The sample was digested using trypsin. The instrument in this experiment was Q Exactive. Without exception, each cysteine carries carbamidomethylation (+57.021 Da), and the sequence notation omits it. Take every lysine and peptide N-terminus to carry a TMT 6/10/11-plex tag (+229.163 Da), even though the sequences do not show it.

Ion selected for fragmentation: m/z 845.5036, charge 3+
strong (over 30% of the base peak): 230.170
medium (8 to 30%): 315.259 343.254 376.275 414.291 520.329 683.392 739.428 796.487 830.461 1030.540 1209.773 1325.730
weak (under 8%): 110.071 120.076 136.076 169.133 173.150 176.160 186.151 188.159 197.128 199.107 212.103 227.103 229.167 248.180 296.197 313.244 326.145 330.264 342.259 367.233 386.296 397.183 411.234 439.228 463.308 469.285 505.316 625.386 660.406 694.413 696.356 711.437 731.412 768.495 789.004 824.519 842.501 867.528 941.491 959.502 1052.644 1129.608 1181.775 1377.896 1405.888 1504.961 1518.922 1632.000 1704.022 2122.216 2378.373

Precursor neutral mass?
That works out to 2533.489 Da: (m/z − 1.00728) × 3.

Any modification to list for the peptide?
No modification to report.

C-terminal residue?
Lysine, written K.

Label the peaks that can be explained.
136.076,imm(Y)
169.133,internal PV-CO
197.128,internal PV
212.103,internal PN
230.170,whole tag
296.197,internal PVV
315.259,a1
326.145,internal PNN
343.254,b1
367.233,internal PVVA
376.275,y1
386.296,a2
397.183,internal APNN
414.291,b2
439.228,internal PNNL
463.308,y2
520.329,y3
625.386,b4
683.392,y4
711.437,a5
739.428,b5
796.487,internal PNNLK
830.461,y5
941.491,y6-H2O
959.502,y6
1030.540,y7
1129.608,y8
1181.775,a7
1209.773,b7
1325.730,y10
1377.896,a9
1405.888,b9
1504.961,b10

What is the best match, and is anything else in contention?
LAPNNLKPVVAEFYGSK
Confidence: firm, 99%
Other contenders: none